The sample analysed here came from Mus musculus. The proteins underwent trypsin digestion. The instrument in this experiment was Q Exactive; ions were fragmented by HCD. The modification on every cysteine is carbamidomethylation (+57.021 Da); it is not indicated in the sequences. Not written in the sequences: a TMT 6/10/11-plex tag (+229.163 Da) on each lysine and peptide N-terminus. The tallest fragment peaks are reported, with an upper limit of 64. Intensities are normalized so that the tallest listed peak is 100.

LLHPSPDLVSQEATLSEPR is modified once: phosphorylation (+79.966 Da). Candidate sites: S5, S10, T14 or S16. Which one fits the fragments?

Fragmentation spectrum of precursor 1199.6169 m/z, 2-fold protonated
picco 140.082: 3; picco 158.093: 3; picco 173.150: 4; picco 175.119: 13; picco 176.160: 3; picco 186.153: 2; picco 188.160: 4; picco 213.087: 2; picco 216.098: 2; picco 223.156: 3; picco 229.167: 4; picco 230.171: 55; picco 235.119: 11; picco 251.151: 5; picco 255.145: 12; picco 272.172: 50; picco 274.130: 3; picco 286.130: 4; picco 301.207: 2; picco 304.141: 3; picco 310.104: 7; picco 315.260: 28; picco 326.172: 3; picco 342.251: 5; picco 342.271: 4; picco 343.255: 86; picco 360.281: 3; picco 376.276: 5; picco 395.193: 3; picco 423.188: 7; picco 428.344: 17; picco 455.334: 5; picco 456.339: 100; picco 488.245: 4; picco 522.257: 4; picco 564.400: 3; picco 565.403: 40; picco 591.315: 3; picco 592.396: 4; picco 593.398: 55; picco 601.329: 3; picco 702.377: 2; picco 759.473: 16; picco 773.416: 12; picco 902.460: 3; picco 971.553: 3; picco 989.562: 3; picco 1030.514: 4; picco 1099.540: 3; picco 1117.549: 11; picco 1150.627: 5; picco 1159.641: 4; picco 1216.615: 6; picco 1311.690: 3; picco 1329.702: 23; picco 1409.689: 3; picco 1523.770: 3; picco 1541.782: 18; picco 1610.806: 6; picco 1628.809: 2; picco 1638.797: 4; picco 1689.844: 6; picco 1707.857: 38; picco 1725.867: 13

Site assignment: S5 (LLHPS[Phospho]PDLVSQEATLSEPR). Agreement with y10 at 1117.549, y12 at 1329.702 and y14 at 1541.782 is found for S5 but not for S10. A fit to y10 at 1117.549, y12 at 1329.702 and y14 at 1541.782 is obtained with S5 and not with T14. The signal assigned to y10 at 1117.549, y12 at 1329.702 and y14 at 1541.782 is compatible with S5 and not with S16.

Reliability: 99%
Peak labels: 158.093 (y1-NH3) | 175.119 (y1) | 213.087 (int. PD) | 216.098 (int. SQ) | 223.156 (int. LH-CO) | 230.171 (intact tag) | 235.119 (int. HP) | 251.151 (int. LH) | 255.145 (y2-NH3) | 272.172 (y2) | 315.260 (a1) | 326.172 (int. PDL) | 343.255 (b1) | 428.344 (a2) | 456.339 (b2) | 488.245 (y4) | 565.403 (a3) | 593.398 (b3) | 601.329 (y5) | 702.377 (y6) | 759.473 (b5-H3PO4) | 773.416 (y7) | 902.460 (y8) | 971.553 (b7-H3PO4) | 1030.514 (y9) | 1099.540 (y10-H2O) | 1117.549 (y10) | 1150.627 (prec-H3PO4++) | 1216.615 (y11) | 1311.690 (y12-H2O) | 1329.702 (y12) | 1523.770 (y14-H2O) | 1541.782 (y14) | 1610.806 (y15-H3PO4) | 1707.857 (y16-H3PO4)